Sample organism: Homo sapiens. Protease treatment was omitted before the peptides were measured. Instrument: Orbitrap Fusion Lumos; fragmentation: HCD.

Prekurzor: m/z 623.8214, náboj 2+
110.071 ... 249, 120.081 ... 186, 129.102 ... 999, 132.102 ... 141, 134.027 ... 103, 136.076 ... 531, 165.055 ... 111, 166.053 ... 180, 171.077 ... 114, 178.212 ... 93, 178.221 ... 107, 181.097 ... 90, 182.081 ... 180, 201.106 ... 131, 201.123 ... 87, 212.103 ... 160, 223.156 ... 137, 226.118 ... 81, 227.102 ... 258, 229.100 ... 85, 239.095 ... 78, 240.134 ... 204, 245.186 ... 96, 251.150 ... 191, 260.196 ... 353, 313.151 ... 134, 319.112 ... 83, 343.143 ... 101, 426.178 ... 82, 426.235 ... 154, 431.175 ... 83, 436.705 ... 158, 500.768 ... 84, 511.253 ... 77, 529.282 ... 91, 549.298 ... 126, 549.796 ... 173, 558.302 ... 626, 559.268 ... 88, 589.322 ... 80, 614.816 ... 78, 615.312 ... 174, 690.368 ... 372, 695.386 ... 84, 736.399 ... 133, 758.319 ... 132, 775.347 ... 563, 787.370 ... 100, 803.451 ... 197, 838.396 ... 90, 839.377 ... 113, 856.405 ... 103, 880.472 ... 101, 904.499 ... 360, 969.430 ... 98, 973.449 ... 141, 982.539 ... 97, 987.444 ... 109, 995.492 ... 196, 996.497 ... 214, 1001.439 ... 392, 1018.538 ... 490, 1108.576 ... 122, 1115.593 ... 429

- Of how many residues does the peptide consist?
  Residues: 11.

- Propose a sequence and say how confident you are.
  MPNTLTEAEKL
Probability: 0.99

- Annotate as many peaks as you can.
  132.102 is y1, 201.106 is a2, 229.100 is b2, 260.196 is y2, 313.151 is internal-PNT, 343.143 is b3, 426.178 is b4-H2O, 426.235 is internal-PNTL, 431.175 is internal-TEAE, 500.768 is y9-H2O++, 549.298 is y10-H2O++, 549.796 is y10-H2O++ isotope, 558.302 is y10++, 589.322 is y5, 614.816 is precursor-H2O++, 615.312 is precursor-NH3++, 690.368 is y6, 787.370 is b7, 803.451 is y7, 904.499 is y8, 969.430 is b9-H2O, 987.444 is b9, 1018.538 is y9, 1115.593 is y10

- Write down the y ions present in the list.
  y1, y2, y5, y6, y7, y8, y9 and y10.

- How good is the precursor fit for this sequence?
  The calculated value is m/z 623.8210, and the resulting error is +0.6 ppm.

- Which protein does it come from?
  Spectrin beta chain, non-erythrocytic 1 (SPTBN1, Q01082), residues 1090 to 1100.

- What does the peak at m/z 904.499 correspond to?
  That's y8 at m/z 904.499, in other words the last 8 residues (TLTEAEKL), charge 1+.